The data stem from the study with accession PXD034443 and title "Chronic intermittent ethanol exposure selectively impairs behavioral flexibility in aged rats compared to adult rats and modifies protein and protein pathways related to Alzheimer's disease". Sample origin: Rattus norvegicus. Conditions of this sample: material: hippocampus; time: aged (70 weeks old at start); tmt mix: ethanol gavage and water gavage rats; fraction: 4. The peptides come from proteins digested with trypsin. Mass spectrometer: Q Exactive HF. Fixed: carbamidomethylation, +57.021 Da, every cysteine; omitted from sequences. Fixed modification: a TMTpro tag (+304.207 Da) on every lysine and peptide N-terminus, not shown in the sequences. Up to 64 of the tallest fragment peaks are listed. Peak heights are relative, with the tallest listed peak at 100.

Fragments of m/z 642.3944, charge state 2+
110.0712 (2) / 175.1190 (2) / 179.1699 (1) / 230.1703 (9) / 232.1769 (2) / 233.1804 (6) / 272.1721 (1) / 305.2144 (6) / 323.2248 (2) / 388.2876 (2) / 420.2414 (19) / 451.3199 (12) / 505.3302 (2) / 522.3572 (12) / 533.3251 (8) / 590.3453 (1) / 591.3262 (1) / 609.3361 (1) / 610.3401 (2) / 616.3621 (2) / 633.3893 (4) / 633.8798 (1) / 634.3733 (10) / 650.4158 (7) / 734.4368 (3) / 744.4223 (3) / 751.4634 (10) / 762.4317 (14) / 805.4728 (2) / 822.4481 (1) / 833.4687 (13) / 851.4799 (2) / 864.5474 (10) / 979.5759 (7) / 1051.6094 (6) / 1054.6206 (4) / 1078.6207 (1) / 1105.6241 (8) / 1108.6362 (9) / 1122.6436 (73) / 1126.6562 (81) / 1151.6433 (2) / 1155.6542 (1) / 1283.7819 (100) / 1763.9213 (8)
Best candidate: DIGTAAK (very high)
Modifications: only the fixed ones
Theoretical neutral mass: 1282.7742 Da
Precursor mass error: +0.0 ppm
Matched intensity: 46%
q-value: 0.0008
From protein: ATP synthase lipid-binding protein (Atp5mc2, A0A8I6AM76)
Position in protein: 66-72
Species: Rattus norvegicus
Precursor neutral mass: 1282.774 Da
Annotated peaks:
* 451.3199 = y(1)+
* 522.3572 = y(2)+
* 751.4634 = y(5)+
* 864.5474 = y(6)+
* 420.2414 = b(1)+
* 533.3251 = b(2)+
* 590.3453 = b(3)+
* 762.4317 = b(5)+
* 833.4687 = b(6)+
* 734.4368 = y(5)-NH3+
* 744.4223 = b(5)-H2O+
* 505.3302 = a(2)+
* 805.4728 = a(6)+
* 633.3893 = precursor-H2O++
* 633.8798 = precursor-NH3++
* 1283.7819 = precursor+
* 305.2144 = whole tag